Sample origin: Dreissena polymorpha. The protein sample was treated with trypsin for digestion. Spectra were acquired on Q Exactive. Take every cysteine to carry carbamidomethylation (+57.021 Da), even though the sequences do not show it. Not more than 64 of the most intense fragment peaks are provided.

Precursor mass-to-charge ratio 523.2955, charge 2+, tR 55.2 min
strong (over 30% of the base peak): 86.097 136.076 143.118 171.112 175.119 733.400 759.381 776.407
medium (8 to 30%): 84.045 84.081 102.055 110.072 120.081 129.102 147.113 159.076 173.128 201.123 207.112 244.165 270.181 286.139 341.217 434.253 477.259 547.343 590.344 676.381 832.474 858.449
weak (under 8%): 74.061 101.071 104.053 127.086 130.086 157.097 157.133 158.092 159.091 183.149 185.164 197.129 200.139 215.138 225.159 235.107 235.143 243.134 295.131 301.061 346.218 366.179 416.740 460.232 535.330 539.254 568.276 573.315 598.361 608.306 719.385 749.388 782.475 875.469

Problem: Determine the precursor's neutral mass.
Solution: The calculation (m/z − 1.00728) × 2 returns 1044.576 Da.

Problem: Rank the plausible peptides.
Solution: GLVGEIMK(+43.01)R (0.90)

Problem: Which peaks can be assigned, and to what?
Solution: 84.05 -> Imm-E-H2O, 86.10 -> Imm-L/I, 102.06 -> Imm-E, 104.05 -> Imm-M, 129.10 -> internal VG-CO, 143.12 -> a2, 157.10 -> internal VG, 158.09 -> y1-NH3, 171.11 -> b2, 175.12 -> y1, 215.14 -> internal EI-CO, 243.13 -> internal EI, 270.18 -> b3, 286.14 -> internal VGE, 346.22 -> y2, 460.23 -> y3-NH3, 477.26 -> y3, 573.32 -> y4-NH3, 590.34 -> y4, 719.39 -> y5, 759.38 -> y6-NH3, 776.41 -> y6, 858.45 -> y7-NH3, 875.47 -> y7

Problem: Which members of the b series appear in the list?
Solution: b2 and b3.

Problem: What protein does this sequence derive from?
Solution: Nucleoside diphosphate kinase (DPMN_116739, A0A9D4KPC5), residues 21 to 29.

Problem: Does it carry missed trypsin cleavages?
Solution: No, none.

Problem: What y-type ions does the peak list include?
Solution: y1, y2, y3, y4, y5, y6 and y7.